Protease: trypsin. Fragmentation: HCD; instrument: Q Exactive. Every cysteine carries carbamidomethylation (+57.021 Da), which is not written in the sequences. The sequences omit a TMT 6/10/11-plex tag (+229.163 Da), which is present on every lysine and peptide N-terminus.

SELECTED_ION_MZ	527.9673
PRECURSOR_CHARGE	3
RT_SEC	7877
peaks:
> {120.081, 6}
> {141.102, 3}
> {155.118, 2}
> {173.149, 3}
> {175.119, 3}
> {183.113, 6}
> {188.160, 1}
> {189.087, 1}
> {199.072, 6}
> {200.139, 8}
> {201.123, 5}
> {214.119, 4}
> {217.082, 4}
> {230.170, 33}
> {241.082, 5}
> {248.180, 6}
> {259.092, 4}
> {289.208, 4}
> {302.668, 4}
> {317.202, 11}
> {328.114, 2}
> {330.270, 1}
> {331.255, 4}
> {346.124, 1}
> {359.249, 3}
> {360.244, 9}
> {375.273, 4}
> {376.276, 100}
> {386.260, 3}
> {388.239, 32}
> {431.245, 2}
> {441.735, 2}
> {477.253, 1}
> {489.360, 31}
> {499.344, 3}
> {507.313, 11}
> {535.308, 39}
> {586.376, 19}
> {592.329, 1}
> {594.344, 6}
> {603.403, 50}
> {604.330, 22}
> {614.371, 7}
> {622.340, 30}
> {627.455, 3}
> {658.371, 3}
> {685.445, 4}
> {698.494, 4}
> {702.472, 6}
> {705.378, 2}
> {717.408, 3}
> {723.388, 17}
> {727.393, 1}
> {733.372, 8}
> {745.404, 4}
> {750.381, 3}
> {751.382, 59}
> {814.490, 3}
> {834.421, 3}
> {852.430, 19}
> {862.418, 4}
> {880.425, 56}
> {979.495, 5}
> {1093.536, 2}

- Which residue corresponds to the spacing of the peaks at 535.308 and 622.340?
  For a gap of 87.032, the match is serine (S), with residue mass 87.032.

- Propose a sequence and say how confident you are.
  SAFSEEVNIK
Confidence: 0.99
Runners-up: none close

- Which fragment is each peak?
  y1 376.276 | b5 751.382 | b6 880.425 | y3 603.403 | b3 535.308 | tag ion 230.170 | b2 388.239 | y2 489.360 | b4 622.340 | b4-H2O 604.330 | a6 852.430 | y3-NH3 586.376 | a5 723.388 | b1 317.202 | a3 507.313 | a2 360.244 | b5-H2O 733.372 | int(SE-H2O) 199.072 | immonium F 120.081 | a4 594.344 | y4 702.472 | int(EE-H2O) 241.082 | b7 979.495 | y4-NH3 685.445 | b6-H2O 862.418 | int(VN) 214.119 | int(EE) 259.092 | int(SE) 217.082 | a1 289.208 | y1-NH3 359.249 | y5-NH3 814.490 | b8 1093.536 | int(SEE-H2O) 328.114 | int(SEE) 346.124 | int(SE-CO) 189.087
Another precursor seems to contribute: SGGLGGSHALLLLR, charge 3, m/z 527.32; its peaks: y1 175.119 | b3 431.245 | y5 627.455 | b6 658.371 | y6 698.494 | b7 745.404